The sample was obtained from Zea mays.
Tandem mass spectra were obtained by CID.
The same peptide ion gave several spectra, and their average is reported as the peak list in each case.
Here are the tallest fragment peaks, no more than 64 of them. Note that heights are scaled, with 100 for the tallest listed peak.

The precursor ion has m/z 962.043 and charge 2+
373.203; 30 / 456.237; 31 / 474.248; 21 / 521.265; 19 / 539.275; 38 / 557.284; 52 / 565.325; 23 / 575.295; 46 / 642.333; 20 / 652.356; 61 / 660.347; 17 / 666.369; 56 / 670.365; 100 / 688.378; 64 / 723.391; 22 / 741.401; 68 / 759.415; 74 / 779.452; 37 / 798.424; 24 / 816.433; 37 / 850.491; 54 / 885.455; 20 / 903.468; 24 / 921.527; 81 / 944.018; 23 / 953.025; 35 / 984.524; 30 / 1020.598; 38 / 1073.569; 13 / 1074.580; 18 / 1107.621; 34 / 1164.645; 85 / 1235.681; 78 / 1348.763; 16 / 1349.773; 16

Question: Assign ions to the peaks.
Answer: [(373.203, "b4"), (456.237, "b5-H2O"), (474.248, "b5"), (557.284, "b6-H2O"), (565.325, "y5"), (575.295, "b6"), (666.369, "y6"), (670.365, "b7-H2O"), (688.378, "b7"), (741.401, "b8-H2O"), (759.415, "b8"), (779.452, "y7"), (798.424, "b9-H2O"), (816.433, "b9"), (850.491, "y8"), (885.455, "b10-H2O"), (903.468, "b10"), (921.527, "y9"), (953.025, "parent-H2O++"), (984.524, "b11-H2O"), (1020.598, "y10"), (1073.569, "b12"), (1107.621, "y11"), (1164.645, "y12"), (1235.681, "y13"), (1348.763, "y14"), (1349.773, "y14 M+1")]

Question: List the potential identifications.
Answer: TAVTTTLAGSVAALTTLFGK
Estimated probability: 99%